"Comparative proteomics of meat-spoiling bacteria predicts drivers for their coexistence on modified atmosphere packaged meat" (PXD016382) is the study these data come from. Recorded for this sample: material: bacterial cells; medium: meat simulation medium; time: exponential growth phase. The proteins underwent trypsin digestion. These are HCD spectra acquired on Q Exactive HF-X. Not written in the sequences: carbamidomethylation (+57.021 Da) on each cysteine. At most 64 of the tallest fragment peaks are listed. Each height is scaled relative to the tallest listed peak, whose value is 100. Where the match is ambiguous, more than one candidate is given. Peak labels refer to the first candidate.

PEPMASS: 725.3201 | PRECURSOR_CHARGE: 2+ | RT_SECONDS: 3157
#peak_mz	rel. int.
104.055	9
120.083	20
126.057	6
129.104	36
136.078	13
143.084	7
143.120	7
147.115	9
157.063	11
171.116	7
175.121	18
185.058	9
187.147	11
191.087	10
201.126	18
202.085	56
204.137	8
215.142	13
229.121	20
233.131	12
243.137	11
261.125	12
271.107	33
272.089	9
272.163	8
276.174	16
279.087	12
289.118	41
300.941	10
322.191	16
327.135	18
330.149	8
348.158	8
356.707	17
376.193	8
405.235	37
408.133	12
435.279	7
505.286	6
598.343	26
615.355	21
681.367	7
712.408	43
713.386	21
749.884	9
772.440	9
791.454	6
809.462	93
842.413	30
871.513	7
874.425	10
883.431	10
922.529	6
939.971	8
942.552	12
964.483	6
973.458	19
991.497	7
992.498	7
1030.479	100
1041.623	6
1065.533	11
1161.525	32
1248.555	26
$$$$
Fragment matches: y8 1030.479, b2 202.085, b3 289.118, b3-H2O 271.107, y9 1161.525, y6 842.413, y4 598.343, y10 1248.555, imm(F) 120.083, y7 973.458, y1 175.121, y2 322.191, imm(Y) 136.078, a3 261.125, imm(M) 104.055, b2-NH3 185.058, b3-NH3 272.089, y3 435.279
Proposed sequence: SNSMGMEDYIFR
Match confidence: secure, 99%
Modifications: none; Molecular formula: C61H92N16O21S2; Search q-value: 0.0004; From protein: Transcription termination/antitermination protein NusG (nusG, A0AAW9JSK5); Residues whose order the peaks leave open: S1-N2, E7-D8